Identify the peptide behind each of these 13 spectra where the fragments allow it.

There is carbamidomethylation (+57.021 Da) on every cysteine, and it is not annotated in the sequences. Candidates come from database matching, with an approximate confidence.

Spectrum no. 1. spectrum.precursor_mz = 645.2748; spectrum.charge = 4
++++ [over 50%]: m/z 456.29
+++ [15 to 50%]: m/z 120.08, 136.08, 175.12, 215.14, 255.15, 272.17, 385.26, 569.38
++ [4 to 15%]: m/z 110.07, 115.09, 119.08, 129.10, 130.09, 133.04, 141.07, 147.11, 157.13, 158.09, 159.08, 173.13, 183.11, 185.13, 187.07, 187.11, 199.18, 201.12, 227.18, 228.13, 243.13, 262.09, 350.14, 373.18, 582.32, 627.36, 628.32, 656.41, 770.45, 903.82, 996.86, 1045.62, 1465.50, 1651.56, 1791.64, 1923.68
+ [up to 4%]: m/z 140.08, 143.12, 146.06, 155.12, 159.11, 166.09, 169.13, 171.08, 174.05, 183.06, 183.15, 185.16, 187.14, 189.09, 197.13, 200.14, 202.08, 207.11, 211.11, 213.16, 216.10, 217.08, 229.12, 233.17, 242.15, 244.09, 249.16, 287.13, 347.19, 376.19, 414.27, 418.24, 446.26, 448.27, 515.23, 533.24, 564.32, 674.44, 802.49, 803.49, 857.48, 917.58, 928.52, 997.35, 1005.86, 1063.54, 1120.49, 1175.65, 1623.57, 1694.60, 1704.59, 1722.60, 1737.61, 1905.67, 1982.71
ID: no peptide assigned

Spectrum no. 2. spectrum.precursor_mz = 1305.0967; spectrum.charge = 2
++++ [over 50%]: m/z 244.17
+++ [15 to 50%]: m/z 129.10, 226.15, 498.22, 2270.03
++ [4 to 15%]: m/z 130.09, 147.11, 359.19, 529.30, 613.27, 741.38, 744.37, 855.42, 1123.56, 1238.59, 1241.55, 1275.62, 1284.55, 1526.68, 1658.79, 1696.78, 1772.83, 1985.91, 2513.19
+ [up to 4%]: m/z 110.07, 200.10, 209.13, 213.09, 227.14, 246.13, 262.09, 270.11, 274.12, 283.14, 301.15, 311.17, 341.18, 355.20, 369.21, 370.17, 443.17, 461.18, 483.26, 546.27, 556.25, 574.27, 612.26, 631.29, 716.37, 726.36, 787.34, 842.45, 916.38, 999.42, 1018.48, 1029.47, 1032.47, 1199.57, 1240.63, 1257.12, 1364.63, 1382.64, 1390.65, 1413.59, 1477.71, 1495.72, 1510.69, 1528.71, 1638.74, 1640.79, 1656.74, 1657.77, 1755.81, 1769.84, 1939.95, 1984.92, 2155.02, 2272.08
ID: ELCPKHGEYMKQYGLGDGQENR
Confidence in the match: 0.60
Peak identities: 1658.79 = y14, 1495.72 = y13, 1364.63 = y12, 546.27 = y4, 1769.84 = y15-18, 1477.71 = y13-18, 110.07 = imm. H, 1032.47 = b18(2+), 1640.79 = y14-18

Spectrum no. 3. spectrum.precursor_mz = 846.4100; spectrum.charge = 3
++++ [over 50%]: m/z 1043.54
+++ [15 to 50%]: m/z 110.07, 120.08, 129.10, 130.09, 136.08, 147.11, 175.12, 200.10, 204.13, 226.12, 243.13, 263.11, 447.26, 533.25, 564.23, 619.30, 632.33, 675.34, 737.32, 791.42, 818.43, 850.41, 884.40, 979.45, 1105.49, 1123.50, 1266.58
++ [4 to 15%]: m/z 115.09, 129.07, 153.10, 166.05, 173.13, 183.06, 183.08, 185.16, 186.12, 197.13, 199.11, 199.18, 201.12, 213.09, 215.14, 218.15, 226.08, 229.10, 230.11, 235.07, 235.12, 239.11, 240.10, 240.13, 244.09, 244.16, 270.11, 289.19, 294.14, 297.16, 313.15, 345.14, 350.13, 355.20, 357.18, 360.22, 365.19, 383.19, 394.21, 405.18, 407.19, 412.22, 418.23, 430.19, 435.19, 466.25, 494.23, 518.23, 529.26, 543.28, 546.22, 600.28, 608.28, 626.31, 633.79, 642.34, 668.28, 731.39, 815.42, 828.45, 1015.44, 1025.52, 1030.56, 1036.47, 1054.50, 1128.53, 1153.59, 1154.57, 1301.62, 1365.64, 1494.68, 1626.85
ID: no confident match

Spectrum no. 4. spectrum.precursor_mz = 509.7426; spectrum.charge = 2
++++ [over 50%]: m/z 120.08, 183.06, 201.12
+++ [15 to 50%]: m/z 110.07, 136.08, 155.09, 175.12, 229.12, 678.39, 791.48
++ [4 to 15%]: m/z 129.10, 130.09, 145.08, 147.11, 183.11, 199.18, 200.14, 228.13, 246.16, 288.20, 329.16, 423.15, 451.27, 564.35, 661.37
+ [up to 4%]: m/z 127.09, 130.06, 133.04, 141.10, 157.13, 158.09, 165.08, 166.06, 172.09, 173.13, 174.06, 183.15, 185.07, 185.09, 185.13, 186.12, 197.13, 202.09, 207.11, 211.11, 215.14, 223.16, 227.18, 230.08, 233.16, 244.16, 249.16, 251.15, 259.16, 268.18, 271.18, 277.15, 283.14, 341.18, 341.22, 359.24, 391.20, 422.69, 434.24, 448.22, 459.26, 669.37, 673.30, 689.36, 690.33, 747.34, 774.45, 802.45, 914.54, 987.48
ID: none found

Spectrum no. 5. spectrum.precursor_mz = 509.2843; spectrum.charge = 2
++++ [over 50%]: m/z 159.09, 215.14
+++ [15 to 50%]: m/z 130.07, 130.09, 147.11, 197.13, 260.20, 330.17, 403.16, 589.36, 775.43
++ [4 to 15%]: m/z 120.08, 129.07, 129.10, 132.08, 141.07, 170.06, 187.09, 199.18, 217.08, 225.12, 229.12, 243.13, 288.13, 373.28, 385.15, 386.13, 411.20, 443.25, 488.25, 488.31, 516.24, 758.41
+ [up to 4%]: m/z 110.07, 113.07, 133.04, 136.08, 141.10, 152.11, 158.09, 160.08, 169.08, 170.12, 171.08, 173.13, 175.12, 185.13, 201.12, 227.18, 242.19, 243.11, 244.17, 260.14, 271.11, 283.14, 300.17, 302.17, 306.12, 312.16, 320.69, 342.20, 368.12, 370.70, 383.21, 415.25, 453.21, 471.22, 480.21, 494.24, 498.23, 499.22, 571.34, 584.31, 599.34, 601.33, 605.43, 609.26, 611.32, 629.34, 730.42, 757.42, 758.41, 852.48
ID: ELWTDLIK
Confidence in the match: 0.98
Molecular formula: C48H76N10O14
Peak identities: 159.09 = imm. W, 215.14 = a2, 589.36 = y5, 147.11 = y1, 330.17 = internal TDL, 775.43 = y6, 260.20 = y2, 403.16 = internal WTD, 130.09 = y1-17, 488.31 = y4, 129.10 = y1-18, 758.41 = y6-17, 373.28 = y3, 516.24 = internal LWTD, 411.20 = b3-18, 229.12 = internal DL, 225.12 = b2-18, 217.08 = internal TD, 288.13 = internal WT, 443.25 = internal TDLI, 199.18 = internal LI-28, 243.13 = b2, 385.15 = internal WTD-18, 201.12 = internal DL-28, 300.17 = internal LW, 242.19 = y2-18, 260.14 = internal WT-28, 571.34 = y5-18, 757.42 = y6-18, 227.18 = internal LI, 342.20 = internal DLI, 312.16 = internal TDL-18

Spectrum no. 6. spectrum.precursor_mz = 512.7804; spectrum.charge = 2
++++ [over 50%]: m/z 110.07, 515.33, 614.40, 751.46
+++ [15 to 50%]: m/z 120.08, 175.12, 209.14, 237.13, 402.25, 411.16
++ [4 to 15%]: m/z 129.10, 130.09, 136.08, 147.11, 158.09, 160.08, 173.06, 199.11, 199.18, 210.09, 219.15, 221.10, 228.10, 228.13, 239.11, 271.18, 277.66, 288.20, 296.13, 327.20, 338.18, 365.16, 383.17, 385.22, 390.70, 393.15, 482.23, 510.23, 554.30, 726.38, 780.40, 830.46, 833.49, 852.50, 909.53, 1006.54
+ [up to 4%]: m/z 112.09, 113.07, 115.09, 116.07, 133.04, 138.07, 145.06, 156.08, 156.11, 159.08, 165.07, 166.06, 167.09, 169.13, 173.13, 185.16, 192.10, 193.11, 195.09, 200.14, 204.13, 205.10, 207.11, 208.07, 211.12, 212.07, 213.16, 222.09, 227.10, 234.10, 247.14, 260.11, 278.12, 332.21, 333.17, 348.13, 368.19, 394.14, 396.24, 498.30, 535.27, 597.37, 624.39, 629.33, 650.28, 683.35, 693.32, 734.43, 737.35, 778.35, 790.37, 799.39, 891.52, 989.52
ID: no reliable match

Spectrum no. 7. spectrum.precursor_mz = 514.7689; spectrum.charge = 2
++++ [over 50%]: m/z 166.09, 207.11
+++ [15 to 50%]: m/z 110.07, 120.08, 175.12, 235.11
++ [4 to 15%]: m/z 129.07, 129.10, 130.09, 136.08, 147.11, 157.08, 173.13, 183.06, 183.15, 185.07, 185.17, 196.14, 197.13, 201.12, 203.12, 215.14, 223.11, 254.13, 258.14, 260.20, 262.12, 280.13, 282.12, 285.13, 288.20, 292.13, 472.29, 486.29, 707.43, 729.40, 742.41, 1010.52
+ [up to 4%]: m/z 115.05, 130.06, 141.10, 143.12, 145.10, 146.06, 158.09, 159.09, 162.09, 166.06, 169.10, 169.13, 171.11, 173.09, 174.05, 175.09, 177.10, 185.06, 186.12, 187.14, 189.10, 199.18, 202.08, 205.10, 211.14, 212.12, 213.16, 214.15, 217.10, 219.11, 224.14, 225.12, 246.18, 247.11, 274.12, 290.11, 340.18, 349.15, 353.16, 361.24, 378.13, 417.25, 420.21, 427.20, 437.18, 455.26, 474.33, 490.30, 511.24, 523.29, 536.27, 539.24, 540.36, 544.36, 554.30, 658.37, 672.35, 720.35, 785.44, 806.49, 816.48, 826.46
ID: no peptide assigned

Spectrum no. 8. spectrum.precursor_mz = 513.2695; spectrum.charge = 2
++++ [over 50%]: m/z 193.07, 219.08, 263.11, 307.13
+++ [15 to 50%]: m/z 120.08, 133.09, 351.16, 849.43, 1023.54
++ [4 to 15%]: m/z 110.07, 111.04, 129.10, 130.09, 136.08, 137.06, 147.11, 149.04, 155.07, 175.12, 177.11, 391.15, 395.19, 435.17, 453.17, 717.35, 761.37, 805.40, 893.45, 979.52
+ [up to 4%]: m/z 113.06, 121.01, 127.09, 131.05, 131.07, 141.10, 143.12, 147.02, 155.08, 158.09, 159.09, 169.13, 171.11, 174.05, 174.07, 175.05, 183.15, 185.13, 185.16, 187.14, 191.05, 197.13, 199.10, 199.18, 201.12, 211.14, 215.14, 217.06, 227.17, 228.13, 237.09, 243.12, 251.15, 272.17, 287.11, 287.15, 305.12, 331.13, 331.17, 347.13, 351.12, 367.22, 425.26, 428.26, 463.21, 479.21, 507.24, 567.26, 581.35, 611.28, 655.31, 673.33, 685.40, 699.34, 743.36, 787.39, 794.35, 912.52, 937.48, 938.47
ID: no peptide assigned

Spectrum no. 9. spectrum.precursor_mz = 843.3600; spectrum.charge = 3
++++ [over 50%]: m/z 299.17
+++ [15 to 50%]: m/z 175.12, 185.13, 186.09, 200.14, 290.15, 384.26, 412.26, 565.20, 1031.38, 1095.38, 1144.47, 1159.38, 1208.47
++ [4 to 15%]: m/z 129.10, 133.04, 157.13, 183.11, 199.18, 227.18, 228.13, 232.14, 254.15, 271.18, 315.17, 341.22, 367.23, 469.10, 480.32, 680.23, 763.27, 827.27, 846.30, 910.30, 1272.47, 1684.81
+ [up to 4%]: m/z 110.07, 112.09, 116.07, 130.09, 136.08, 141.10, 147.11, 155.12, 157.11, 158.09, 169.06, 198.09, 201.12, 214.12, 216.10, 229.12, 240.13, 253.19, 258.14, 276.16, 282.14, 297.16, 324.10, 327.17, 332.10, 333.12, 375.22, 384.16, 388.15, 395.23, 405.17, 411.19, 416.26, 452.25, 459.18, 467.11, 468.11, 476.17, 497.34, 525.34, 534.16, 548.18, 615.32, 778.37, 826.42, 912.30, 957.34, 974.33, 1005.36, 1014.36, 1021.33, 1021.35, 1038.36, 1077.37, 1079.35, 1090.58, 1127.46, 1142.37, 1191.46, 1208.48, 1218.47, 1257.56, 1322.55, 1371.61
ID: not identified

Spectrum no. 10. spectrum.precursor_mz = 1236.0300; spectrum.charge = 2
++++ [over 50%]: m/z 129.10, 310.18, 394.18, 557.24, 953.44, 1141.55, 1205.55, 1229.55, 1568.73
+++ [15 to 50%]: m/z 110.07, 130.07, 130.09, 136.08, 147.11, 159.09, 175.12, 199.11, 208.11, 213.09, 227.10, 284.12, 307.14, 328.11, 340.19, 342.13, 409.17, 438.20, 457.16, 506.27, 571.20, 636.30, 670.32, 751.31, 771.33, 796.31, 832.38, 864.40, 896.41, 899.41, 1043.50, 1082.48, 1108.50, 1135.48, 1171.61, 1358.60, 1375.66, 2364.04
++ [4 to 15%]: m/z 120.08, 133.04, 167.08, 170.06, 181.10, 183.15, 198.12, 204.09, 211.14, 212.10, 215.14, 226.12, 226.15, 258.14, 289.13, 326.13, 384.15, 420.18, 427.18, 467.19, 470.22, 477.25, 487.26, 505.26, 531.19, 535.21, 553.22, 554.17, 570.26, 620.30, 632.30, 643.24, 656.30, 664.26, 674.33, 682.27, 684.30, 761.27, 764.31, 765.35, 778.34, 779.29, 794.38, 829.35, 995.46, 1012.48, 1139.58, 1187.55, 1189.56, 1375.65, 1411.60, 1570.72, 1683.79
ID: none found

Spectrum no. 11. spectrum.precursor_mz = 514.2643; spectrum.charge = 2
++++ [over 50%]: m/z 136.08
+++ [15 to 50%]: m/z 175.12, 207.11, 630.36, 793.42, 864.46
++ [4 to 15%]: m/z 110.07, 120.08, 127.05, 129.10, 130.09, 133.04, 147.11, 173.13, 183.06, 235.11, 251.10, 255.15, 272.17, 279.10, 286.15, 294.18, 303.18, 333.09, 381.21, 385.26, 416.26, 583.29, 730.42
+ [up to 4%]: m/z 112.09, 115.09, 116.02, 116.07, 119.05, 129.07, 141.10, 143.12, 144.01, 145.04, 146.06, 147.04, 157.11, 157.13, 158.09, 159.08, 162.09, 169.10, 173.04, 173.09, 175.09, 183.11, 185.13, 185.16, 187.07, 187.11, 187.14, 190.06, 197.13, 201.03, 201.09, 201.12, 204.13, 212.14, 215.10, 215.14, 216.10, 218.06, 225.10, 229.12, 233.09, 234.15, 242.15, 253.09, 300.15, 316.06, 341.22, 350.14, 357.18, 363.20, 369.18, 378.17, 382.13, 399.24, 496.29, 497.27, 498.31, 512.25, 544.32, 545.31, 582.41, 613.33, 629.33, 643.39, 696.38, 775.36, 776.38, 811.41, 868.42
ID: YAYDVLQR
Confidence in the match: 0.95
Molecular formula: C47H70N12O14
Peak identities: 136.08 = imm. Y, 207.11 = a2, 793.42 = y6, 175.12 = y1, 630.36 = y5, 864.46 = y7, 235.11 = b2, 416.26 = y3, 286.15 = y2-17, 279.10 = internal YD, 303.18 = y2, 251.10 = internal YD-28, 378.17 = internal YDV, 399.24 = y3-17, 158.09 = y1-17, 242.15 = internal LQ, 350.14 = internal AYD, 187.11 = internal DV-28, 613.33 = y5-17, 341.22 = internal VLQ, 215.10 = internal DV, 112.09 = imm. R-17, 498.31 = y4-17, 157.11 = y1-18

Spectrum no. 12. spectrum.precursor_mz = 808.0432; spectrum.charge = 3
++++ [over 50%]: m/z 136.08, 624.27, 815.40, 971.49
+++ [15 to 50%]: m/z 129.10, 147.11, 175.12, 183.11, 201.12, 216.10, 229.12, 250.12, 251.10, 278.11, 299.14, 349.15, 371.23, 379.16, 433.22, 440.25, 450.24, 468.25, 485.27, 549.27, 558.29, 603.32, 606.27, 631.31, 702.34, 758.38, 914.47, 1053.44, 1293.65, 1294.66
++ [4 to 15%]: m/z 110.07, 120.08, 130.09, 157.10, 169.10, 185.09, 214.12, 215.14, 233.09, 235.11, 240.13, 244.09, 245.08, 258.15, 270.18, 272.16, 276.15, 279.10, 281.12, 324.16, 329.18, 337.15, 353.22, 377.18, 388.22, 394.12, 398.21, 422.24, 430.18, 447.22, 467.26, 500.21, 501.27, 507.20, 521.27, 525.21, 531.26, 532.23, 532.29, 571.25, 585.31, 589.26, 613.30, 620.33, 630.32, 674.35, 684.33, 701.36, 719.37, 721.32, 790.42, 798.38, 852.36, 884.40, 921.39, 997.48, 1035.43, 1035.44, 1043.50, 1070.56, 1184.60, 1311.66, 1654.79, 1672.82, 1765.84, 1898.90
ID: no reliable match

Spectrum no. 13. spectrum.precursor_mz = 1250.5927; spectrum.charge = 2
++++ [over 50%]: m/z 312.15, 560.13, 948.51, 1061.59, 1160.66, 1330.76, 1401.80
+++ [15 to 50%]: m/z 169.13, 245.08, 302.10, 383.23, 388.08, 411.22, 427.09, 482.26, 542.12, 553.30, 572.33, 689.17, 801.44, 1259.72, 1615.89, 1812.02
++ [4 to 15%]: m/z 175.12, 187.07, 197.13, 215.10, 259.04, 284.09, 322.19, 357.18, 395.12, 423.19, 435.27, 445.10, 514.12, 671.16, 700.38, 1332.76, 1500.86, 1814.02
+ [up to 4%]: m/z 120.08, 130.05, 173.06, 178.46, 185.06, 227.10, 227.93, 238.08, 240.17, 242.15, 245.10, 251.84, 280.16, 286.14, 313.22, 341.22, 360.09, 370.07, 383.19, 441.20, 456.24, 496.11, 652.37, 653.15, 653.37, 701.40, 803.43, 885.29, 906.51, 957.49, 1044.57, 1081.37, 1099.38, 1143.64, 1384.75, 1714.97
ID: unknown

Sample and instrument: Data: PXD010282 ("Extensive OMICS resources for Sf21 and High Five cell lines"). Organisms in this study: Spodoptera frugiperda and Trichoplusia ni. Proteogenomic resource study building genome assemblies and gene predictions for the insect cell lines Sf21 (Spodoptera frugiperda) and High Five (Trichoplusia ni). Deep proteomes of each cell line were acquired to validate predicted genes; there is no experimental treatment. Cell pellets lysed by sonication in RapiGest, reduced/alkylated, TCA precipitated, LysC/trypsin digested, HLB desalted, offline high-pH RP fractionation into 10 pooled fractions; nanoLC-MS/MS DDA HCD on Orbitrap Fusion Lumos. Proteolytic enzyme: trypsin. Peaks come from MaxQuant's processed lists, in which most multiply charged fragments are given as 1+.